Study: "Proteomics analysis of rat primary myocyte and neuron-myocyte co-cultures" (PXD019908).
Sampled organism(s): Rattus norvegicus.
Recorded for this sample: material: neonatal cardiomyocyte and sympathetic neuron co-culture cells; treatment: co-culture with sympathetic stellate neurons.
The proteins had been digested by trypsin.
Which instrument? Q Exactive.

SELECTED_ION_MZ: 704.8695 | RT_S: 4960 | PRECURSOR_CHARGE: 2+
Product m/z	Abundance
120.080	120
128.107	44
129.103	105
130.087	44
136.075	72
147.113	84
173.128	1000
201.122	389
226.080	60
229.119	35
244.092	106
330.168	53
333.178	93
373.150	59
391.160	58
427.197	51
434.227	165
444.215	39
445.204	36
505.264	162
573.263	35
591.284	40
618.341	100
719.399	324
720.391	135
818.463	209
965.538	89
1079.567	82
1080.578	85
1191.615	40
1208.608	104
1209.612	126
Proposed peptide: TVENFVTLATGEK
Estimated confidence: 0.99
Mods: none | Calculated mass: 1407.7246 Da | Mass error: -0.1 ppm | Explained intensity: 89% | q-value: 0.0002 | From protein: Peptidyl-prolyl cis-trans isomerase (Ppic, A0A8I5ZN96) | Protein positions: 66-78 | Protein's organism: Rattus norvegicus | Order not fixed by the main ion series: T1-V2, G11-E12
Fragment ions: [(120.080, "F immonium"), (129.103, "y_1-18"), (130.087, "y_1-17"), (147.113, "y_1"), (173.128, "a_2"), (201.122, "b_2"), (229.119, "int(VE)"), (244.092, "int(EN)"), (330.168, "b_3"), (333.178, "y_3"), (373.150, "int(ENF-18)"), (391.160, "int(ENF)"), (434.227, "y_4"), (444.215, "b_4"), (505.264, "y_5"), (573.263, "b_5-18"), (591.284, "b_5"), (618.341, "y_6"), (719.399, "y_7"), (818.463, "y_8"), (965.538, "y_9"), (1079.567, "y_10"), (1080.578, "y_10+i"), (1208.608, "y_11"), (1209.612, "y_11+i")]